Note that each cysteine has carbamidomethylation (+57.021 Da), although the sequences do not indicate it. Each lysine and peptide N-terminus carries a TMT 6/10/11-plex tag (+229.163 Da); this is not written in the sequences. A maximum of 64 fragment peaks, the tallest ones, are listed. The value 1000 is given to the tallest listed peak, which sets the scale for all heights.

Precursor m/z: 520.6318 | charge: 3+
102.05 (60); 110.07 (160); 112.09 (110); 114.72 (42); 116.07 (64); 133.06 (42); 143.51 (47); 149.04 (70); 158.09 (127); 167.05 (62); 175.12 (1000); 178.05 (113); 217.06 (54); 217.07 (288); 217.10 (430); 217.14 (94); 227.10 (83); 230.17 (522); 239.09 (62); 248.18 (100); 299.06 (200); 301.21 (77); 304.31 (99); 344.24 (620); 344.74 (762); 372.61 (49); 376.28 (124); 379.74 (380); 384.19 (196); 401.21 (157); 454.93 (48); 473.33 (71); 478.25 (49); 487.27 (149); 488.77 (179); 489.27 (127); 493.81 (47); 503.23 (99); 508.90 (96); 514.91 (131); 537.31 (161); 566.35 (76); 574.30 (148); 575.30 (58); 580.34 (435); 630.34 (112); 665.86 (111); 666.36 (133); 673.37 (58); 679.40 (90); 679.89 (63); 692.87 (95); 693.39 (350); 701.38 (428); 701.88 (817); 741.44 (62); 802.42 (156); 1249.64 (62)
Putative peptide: AGESVEKPER, probability 99%
Modified residues: only the fixed ones | Theoretical neutral mass: 1558.8721 Da | Precursor mass error: +1.0 ppm | Intensity explained: 40% | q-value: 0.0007 | From protein: DNA (cytosine-5)-methyltransferase 1 (Dnmt1, Q9Z330) | Protein positions: 211-220 | Taxon: Rattus norvegicus | Observed mass: 1558.874 Da | Residues the ladder does not order: G2-E3, P8-E9
Explained peaks:
y1+: 175.12
y3+: 401.21
y4++: 379.74
y7++: 537.31
y9++: 630.34
b1+: 301.21
b3+: 487.27
b4+: 574.30
b5+: 673.37
b6+: 802.42
b7++: 580.34
b9++: 693.39
y1-NH3+: 158.09
y3-NH3+: 384.19
y4-NH3+: 741.44
imm E: 102.05
imm R-NH3: 112.09
intact tag: 230.17

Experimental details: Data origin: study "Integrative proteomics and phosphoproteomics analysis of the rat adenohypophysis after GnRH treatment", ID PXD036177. The sample derives from Rattus norvegicus. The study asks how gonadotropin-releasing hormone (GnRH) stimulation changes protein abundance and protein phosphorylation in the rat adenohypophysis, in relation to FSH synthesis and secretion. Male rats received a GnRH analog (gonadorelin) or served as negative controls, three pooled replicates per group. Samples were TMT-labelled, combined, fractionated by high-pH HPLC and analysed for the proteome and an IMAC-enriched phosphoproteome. Conditions of this sample: material: adenohypophysis; multiplexed conditions: negative control and GnRH (gonadorelin) treated. Proteolysis: trypsin. Measured on Q Exactive HF (HCD).